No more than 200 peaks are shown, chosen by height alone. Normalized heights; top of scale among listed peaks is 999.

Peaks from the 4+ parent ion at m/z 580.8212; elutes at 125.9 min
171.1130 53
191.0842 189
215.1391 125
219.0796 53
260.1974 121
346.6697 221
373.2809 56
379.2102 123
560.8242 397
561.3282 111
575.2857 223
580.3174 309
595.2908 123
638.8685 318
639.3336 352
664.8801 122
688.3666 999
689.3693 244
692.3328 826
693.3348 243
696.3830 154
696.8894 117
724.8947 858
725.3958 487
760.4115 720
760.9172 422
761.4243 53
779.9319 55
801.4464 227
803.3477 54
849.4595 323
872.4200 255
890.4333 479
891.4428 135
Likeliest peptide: SMVKEIIAGN[Deamidated]GVGPNKDHVLLK (90%)
Modifications: deamidation on N10
Chemical formula: C102H174N28O31S
Error: -2.7 ppm
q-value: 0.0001
Protein: Succinate dehydrogenase flavoprotein subunit (sdhA, Q88FA7)
Residues the ladder does not order: S1-M2, V3-E5, G11-V12, G13-V19, L21-K22
Explained peaks: 191.0842 (a2), 219.0796 (b2), 260.1974 (y2), 373.2809 (y3), 560.8242 (y10^2+), 561.3282 (y10^2+ iso1), 575.2857 (b5), 638.8685 (y12^2+), 688.3666 (b6), 689.3693 (b6 iso1), 696.3830 (y13^2+), 696.8894 (y13^2+ iso1), 724.8947 (y14^2+), 725.3958 (y14^2+ iso1), 760.4115 (y15^2+), 760.9172 (y15^2+ iso1), 761.4243 (y15^2+ iso2), 801.4464 (b7)

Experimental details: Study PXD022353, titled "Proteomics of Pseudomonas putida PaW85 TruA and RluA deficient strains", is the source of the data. Source organism: Pseudomonas putida KT2440. Sample conditions: strain: PaW85 (KT2440 isogenic); material: whole cells; genotype: truA deletion; medium: M9 glucose + casamino acids; time: mid-log phase. Cleavage enzyme: trypsin. The instrument in this experiment was LTQ Orbitrap XL.